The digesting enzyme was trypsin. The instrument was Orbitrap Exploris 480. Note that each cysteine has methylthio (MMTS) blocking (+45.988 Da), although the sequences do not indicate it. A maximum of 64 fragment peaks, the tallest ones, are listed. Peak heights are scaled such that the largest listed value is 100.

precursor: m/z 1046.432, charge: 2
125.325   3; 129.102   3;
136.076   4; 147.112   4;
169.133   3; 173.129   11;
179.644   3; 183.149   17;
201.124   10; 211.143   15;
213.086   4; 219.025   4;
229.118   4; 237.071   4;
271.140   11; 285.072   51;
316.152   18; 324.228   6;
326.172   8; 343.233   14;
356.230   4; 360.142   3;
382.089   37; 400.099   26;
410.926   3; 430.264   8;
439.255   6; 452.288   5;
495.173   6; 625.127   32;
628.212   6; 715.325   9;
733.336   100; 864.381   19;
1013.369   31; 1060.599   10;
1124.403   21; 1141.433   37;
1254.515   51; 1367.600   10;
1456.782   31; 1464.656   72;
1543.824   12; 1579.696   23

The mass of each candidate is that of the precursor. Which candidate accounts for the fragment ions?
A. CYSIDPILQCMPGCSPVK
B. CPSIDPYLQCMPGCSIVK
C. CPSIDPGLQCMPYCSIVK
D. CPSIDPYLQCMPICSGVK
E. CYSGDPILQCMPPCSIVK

A (CYSIDPILQCMPGCSPVK). Matching b and y ions: 13 for A, 1 for B, 1 for C, 1 for D and 2 for E.

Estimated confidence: confident, 99%
Fragment matches:
  129.102 y1-18
  136.076 immonium Y
  147.112 y1
  173.129 internal SI-28
  183.149 internal PI-28
  201.124 internal SI
  211.143 internal PI
  213.086 internal DP
  229.118 internal ID
  285.072 a2
  316.152 internal SID
  324.228 internal PIL
  326.172 internal IDP
  343.233 y3
  382.089 b3-18
  400.099 b3
  430.264 y4
  439.255 internal IDPI
  452.288 internal PILQ
  495.173 b4-18
  628.212 b5
  715.325 y7-18
  733.336 y7
  864.381 y8
  1013.369 y9
  1124.403 y10-17
  1141.433 y10
  1254.515 y11
  1367.600 y12
  1464.656 y13
  1579.696 y14